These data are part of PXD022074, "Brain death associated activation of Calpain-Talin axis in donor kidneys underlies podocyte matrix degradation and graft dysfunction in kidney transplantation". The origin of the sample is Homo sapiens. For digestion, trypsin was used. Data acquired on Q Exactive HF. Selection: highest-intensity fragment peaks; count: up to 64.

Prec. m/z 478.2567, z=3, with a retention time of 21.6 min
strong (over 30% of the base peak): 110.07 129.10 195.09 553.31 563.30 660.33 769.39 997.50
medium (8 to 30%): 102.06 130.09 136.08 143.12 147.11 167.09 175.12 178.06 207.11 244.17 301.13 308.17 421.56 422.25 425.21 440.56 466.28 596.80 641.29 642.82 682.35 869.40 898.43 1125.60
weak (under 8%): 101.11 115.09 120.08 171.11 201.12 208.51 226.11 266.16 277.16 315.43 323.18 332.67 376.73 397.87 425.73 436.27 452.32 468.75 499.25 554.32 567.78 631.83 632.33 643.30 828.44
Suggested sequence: IGHKVESESYRK (confident)
Mods: none | Theoretical neutral mass: 1431.7470 Da | Precursor mass error: +0.9 ppm | Cleavages seen: 10 of 11 | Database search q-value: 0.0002 | Organism: Homo sapiens | Observed mass: 1431.748 Da | Order not fixed by the main ion series: Y10-R11
Interpreted peaks: y1 (147.11), y3 (466.28), y4 (553.31), y4^2 (277.16), y5 (682.35), y6 (769.39), y7 (898.43), y8 (997.50), y8^2 (499.25), y9 (1125.60), y9^2 (563.30), y10^2 (631.83), y10^3 (421.56), y11^3 (440.56), b2 (171.11), b3 (308.17), b4 (436.27), y1-H2O (129.10), y1-NH3 (130.09), y5-H2O^2 (332.67), a2 (143.12), int GH-CO (167.09), int GH (195.09), int HK (266.16), int GHK (323.18), int GHKV (422.25), Imm-K (101.11), Imm-E (102.06), Imm-H (110.07), Imm-Y (136.08), y10^2 iso1 (632.33)